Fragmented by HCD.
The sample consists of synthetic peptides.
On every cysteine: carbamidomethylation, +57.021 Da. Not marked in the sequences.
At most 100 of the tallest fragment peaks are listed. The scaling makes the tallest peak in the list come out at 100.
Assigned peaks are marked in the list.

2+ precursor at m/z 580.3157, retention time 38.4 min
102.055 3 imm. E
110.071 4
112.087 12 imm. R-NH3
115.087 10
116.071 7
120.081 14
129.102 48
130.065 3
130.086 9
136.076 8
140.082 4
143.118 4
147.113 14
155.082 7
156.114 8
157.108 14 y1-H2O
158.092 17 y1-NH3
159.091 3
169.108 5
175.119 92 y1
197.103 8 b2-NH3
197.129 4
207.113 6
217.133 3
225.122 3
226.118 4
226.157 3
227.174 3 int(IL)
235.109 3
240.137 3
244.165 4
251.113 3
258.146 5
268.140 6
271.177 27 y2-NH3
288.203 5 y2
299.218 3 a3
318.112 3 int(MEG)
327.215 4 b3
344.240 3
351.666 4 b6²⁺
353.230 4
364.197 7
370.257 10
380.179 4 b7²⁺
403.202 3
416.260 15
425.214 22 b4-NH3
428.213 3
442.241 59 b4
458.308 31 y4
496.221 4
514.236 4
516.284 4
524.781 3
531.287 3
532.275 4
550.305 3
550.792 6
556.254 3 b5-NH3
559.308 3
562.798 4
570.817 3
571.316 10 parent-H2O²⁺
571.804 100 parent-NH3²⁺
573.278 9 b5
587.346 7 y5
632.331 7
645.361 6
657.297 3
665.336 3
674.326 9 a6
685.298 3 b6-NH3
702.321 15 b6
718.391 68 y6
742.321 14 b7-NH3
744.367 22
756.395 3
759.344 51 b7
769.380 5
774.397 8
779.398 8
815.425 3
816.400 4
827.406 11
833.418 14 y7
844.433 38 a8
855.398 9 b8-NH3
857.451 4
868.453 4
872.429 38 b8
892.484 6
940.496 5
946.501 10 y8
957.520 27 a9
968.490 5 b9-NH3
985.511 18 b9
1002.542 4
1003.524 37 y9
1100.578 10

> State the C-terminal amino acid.
Arginine, R.

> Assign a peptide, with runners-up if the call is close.
- RGLDMEGILR | 0.99

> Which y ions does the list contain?
y1, y2, y4, y5, y6, y7, y8 and y9.

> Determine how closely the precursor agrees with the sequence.
That is an error of -0.9 ppm, since the calculated m/z is 580.3162.